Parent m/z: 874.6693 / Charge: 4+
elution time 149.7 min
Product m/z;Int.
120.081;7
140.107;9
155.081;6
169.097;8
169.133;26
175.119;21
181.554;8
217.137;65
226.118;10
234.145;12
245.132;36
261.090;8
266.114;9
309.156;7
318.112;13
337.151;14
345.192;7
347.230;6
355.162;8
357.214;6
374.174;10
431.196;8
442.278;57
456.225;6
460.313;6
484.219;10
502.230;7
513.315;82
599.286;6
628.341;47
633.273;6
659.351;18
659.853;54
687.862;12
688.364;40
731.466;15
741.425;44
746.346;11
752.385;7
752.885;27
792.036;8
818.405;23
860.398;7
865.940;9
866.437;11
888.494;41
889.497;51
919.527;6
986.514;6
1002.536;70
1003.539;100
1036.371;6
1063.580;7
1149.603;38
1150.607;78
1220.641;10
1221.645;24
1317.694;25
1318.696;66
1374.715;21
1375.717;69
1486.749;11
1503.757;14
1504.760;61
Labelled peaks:
  234.15 y2 +SK
  347.23 y3 +I
  460.31 y4 +L
  731.47 y7 +GTL
  919.53 y9 +GM
  1063.58 y11 +GS
  1221.65 y13 +GT
  1036.37 b8
  1317.69 y15-H2O
  659.35 y15-H2O^2+
  357.21 a3
  120.08 imm F
Putative peptide: K(prop)EAESC(cam)DC(cam)LQGFQLTHSLGGGTGSGMGTLLISK
ID confidence: very weak
Also possible: K(prop)EAESC(cam)DC(cam)LQGFQLTHSLGGGTGSGMGTLLLSK, very weak
Measured neutral mass: 3494.648 Da

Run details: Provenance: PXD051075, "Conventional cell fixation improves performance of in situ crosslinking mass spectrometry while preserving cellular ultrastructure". Species in the dataset: Escherichia coli and Homo sapiens. Proteolysis was carried out with trypsin. Mass spectrometer: Orbitrap Eclipse. Fragmentation method: HCD.